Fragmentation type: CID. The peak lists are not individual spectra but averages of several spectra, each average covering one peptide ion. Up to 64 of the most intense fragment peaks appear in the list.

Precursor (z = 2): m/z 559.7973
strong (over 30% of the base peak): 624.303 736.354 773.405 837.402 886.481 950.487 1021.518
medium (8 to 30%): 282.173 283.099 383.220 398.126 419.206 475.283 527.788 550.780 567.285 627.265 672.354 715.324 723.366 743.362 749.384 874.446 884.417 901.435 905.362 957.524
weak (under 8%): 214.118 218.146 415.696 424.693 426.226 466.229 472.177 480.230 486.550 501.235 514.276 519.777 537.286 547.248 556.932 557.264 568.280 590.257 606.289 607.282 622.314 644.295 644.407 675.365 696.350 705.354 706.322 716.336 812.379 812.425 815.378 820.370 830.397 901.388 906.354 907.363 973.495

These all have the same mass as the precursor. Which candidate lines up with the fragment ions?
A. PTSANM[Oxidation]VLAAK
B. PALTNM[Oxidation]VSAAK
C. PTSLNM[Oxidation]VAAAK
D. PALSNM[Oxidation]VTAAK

B, peptide PALTNM[Oxidation]VSAAK. Matches among the b and y ions: 4 for A, 14 for B, 4 for C and 8 for D.

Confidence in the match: 99%
Fragment annotation: y2 = 218.146, b3 = 282.173, b4 = 383.220, y8(2+) = 419.206, y5 = 475.283, b5-NH3 = 480.230, prec-CH4SO(2+) = 527.788, prec-H2O(2+) = 550.780, y6 = 622.314, b6-NH3 = 627.265, b6 = 644.295, y7-CH4SO = 672.354, y7 = 736.354, b7 = 743.362, y8-CH4SO = 773.405, b8-H2O = 812.379, y8-NH3 = 820.370, b8 = 830.397, y8 = 837.402, b9-NH3 = 884.417, y9-CH4SO = 886.481, b9 = 901.435, y9 = 950.487, y10-CH4SO = 957.524, y10 = 1021.518